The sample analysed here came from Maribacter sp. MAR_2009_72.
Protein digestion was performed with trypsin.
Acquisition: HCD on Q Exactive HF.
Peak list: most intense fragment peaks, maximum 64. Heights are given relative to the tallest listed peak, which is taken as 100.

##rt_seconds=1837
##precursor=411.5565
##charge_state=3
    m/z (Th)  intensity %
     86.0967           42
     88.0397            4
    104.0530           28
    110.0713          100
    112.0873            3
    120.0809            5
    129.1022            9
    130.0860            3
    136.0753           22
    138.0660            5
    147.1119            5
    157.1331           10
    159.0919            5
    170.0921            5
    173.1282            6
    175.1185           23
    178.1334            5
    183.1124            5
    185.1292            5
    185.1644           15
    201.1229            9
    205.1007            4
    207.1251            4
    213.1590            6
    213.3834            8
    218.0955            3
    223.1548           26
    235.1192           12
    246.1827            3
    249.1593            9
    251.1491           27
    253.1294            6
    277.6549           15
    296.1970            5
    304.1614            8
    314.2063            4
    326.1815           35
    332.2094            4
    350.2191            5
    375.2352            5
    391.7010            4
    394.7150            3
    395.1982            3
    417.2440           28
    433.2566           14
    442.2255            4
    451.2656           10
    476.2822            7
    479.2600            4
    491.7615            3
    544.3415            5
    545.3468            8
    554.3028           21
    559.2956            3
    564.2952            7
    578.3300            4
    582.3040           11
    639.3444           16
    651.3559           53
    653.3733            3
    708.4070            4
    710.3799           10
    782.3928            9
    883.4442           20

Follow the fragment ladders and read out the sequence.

The 3+ precursor at m/z 411.5565 corresponds to a neutral mass of 1231.648 Da.

The y series goes from the C-terminus, and its starting value is water plus a proton (19.018):
y1 175.1185: +156.1007 = R
y2 304.1614: +129.0429 = E
y3 417.2440: +113.0826 = L/I
y4 554.3028: +137.0588 = H
y5 651.3559: +97.0531 = P
y6 782.3928: +131.0369 = M
y7 883.4442: +101.0514 = T
Between the last y ion and the whole peptide (MH+): 349.21 = unidentified residues

b ions: N-terminus first, starting mass one proton (1.007):
b2 251.1491: +250.1418 = a gap that could be H + L/I
b3 350.2191: +99.0700 = V
b4 451.2656: +101.0465 = T
b5 582.3040: +131.0384 = M

Putting the steps together: [250.1418]VTMPHLER. This is not a full sequence. L stands for leucine or isoleucine, which have the same mass.

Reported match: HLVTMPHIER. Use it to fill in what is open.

HL weighs 250.143, for the gap of 250.1418.
Calculated mass 1231.650 Da; observed 1231.648 Da.

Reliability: 0.99
What each peak is: immonium H = 110.0713, y5 = 651.3559, immonium L/I = 86.0967, y5 2+ = 326.1815, immonium M = 104.0530, y3 = 417.2440, b2 = 251.1491, a2 = 223.1548, y1 = 175.1185, y4 = 554.3028, y7 = 883.4442, y4 2+ = 277.6549, int. LV-CO = 185.1644, b4-H2O = 433.2566, int. PH = 235.1192, b5 = 582.3040, b4 = 451.2656, y6 = 782.3928, int. VT = 201.1229, y2 = 304.1614, b5-H2O = 564.2952, int. VT-CO = 173.1282, int. LV = 213.1590, b3 = 350.2191, int. LVT-H2O = 296.1970, int. VT-H2O = 183.1124, int. LVT = 314.2063, int. PH-CO = 207.1251, b3-H2O = 332.2094, y6 2+ = 391.7010, y7 2+ = 442.2255, immonium R-NH3 = 112.0873, y8 2+ = 491.7615